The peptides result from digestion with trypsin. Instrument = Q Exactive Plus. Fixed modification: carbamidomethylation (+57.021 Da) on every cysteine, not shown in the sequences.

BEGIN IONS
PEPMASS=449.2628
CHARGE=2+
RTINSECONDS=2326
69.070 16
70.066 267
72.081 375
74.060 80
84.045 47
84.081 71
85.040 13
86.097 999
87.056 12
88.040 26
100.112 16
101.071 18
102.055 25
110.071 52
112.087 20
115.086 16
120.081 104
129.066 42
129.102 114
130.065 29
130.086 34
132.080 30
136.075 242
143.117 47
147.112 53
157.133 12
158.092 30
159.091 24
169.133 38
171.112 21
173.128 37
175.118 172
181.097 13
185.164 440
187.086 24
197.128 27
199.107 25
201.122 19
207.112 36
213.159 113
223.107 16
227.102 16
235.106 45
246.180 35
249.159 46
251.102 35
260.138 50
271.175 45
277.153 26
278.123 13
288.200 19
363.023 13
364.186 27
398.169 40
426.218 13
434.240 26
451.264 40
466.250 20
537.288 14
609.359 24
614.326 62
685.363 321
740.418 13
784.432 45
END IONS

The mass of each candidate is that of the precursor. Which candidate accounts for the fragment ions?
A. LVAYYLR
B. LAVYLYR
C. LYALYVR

A
Ion types: b and y; matched: 7 for A, 4 for B and 3 for C.

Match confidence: high
Peak labels: imm. V (72.081), imm. L/I (86.097), imm. R-NH3 (112.087), imm. Y (136.075), internal VA-CO (143.117), y(1)-NH3 (158.092), internal VA (171.112), y(1) (175.118), a(2) (185.164), internal AY-CO (207.112), b(2) (213.159), internal AY (235.106), internal YL-CO (249.159), y(2)-NH3 (271.175), internal YL (277.153), y(2) (288.200), internal AYY (398.169), y(3)-NH3 (434.240), y(3) (451.264), y(4) (614.326), y(5) (685.363), y(6) (784.432)